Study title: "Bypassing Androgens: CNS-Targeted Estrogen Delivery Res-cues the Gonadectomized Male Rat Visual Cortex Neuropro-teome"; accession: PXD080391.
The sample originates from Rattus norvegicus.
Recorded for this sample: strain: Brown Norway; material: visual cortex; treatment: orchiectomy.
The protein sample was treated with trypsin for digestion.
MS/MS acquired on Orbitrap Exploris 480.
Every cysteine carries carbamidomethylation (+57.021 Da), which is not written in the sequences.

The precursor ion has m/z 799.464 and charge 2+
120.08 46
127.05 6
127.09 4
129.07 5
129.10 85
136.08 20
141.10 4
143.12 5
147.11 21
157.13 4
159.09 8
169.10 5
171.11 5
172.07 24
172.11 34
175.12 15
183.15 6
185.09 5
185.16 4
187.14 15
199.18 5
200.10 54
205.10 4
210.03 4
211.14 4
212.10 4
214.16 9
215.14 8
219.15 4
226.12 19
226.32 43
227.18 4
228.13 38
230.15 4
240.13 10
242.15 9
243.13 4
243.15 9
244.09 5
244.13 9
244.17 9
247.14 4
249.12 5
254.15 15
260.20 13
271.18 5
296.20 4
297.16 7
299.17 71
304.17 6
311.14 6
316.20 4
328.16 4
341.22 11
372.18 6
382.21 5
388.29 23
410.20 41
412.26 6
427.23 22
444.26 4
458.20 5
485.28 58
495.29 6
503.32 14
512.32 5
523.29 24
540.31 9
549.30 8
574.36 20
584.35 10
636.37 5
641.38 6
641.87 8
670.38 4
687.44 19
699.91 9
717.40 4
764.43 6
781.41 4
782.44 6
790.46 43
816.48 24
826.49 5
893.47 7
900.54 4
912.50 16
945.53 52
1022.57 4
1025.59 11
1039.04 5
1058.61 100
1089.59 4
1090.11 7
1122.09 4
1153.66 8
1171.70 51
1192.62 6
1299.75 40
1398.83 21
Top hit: QAVQILEELADKLK (almost certain)
Modifications: none | Elemental formula: C71H124N18O23 | Calculated monoisotopic mass: 1596.9087 Da | Share of listed intensity explained: 65% | Backbone bonds with an ion: 12 of 13 | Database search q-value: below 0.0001 | Protein match: Endophilin-A2 (Sh3gl1, O35964) | Taxon: Rattus norvegicus | Measured neutral mass: 1596.913 Da | Stretches of unproven order: Q1-A2
Assignments: [(1058.61, "y9"), (129.10, "y1-H2O"), (299.17, "b3"), (200.10, "b2"), (945.53, "y8"), (1171.70, "y10"), (790.46, "parent-H2O++"), (410.20, "b4-NH3"), (1299.75, "y11"), (228.13, "internal VQ"), (172.11, "a2"), (816.48, "y7"), (523.29, "b5-NH3"), (388.29, "y3"), (427.23, "b4"), (147.11, "y1"), (1398.83, "y12"), (574.36, "y5"), (687.44, "y6"), (503.32, "y4"), (260.20, "y2"), (341.22, "internal VQI"), (699.91, "y12++"), (242.15, "internal QI"), (244.13, "internal DK"), (214.16, "internal QI-CO"), (540.31, "b5"), (641.87, "y11-NH3++"), (215.14, "internal LE-CO"), (893.47, "b8-H2O"), (641.38, "y11-H2O++"), (764.43, "b7-H2O"), (1192.62, "b11-H2O"), (412.26, "internal AVQI"), (782.44, "b7"), (372.18, "internal LEE"), (199.18, "internal IL-CO"), (143.12, "internal AV-CO"), (271.18, "a3"), (171.11, "internal AV"), (512.32, "a5"), (636.37, "b6-NH3"), (227.18, "internal IL"), (243.13, "internal LE"), (717.40, "b13-H2O++")]